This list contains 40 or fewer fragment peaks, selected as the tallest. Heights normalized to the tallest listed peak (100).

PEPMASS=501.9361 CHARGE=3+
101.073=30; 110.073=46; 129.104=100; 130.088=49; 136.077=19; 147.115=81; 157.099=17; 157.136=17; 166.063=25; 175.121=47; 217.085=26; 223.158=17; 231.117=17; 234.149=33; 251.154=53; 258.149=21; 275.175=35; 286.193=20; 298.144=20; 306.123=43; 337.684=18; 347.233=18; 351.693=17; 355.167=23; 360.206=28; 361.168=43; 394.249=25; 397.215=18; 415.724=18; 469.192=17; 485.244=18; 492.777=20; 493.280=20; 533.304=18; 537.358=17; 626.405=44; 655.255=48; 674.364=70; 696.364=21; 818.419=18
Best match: IHIHSNQPAEVMK - 90%
Modified residues: none
Calculated monoisotopic mass: 1502.7664 Da
Matched intensity: 43%
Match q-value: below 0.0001
Protein match: Fatty acid-binding protein DegV (CKN69_04640, A0A7Z8D1B2)
Residues: 276-288
Neutral mass: 1502.786 Da
Fragment assignments: imm. Q 101.073 | imm. H 110.073 | y1-H2O 129.104 | y1-NH3 130.088 | y1 147.115 | a2 223.158 | b2 251.154 | internal PAE 298.144 | y6(2+) 337.684 | b6(2+) 351.693 | internal PAEV 397.215 | b7(2+) 415.724 | y6 674.364

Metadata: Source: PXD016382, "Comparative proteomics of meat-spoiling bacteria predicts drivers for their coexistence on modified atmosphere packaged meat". Recorded for this sample: material: bacterial cells; medium: meat simulation medium; time: exponential growth phase. Digested with trypsin. Mass spectrometer Q Exactive HF-X, fragmentation HCD.